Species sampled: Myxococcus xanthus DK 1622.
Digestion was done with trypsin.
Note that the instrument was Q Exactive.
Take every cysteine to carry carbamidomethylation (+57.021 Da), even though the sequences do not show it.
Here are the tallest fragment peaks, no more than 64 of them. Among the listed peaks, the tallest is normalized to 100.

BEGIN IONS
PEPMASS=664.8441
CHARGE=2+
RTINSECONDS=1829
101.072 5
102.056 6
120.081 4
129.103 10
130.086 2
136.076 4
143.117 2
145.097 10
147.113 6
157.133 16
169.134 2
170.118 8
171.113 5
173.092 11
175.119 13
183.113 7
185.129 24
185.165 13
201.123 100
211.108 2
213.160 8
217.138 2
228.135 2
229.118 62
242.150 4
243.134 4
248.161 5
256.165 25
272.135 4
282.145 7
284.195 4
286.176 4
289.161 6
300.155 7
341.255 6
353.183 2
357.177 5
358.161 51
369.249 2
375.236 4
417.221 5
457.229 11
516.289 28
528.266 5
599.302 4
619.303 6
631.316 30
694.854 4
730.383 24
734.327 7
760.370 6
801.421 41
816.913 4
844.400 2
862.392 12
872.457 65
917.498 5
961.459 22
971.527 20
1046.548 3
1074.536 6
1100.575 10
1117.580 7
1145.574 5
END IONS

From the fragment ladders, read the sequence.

The precursor at m/z 664.8441 with charge 2+ has a neutral mass of 1327.674 Da.

y-ion series, C-terminus onward, starting at 19.018 (water plus a proton):
y1 175.119: +156.101 = R
y2 289.161: +114.042 = N
y3 417.221: +128.060 = Q
y4 516.289: +99.068 = V
y5 631.316: +115.027 = D
y6 730.383: +99.067 = V
y7 801.421: +71.038 = A
y8 872.457: +71.036 = A
y9 971.527: +99.070 = V
y10 1100.575: +129.048 = E
Remaining mass between the last y ion and MH+: 228.11 = a gap that fits D + L/I, or E + V, or M + P (order open)

b series, reading in from the N-terminus, initial value a proton (1.007):
b2 229.118: +228.111 = a gap that fits D + L/I, or E + V, or M + P (order open)
b3 358.161: +129.043 = E
b4 457.229: +99.068 = V
b5 528.266: +71.037 = A
b6 599.302: +71.036 = A

That gives <gap 228.111>EVAAVDVQNR; these steps do not settle the rest.

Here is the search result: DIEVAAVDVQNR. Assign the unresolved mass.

The gap of 228.111 is DI, calculated 228.111.
Calculated mass 1327.673 Da; observed 1327.674 Da.

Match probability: 99%
Ions assigned: 101.072 [imm(Q)] | 102.056 [imm(E)] | 143.117 [int(VA-CO)] | 171.113 [int(VA)] | 175.119 [y1] | 201.123 [a2] | 211.108 [b2-H2O] | 228.135 [int(VQ)] | 229.118 [b2] | 242.150 [int(VAA)] | 243.134 [int(IE)] | 272.135 [y2-NH3] | 282.145 [int(EVA-H2O)] | 289.161 [y2] | 300.155 [int(EVA)] | 357.177 [int(AAVD)] | 358.161 [b3] | 417.221 [y3] | 457.229 [b4] | 516.289 [y4] | 528.266 [b5] | 599.302 [b6] | 631.316 [y5] | 730.383 [y6] | 801.421 [y7] | 872.457 [y8] | 971.527 [y9] | 1100.575 [y10]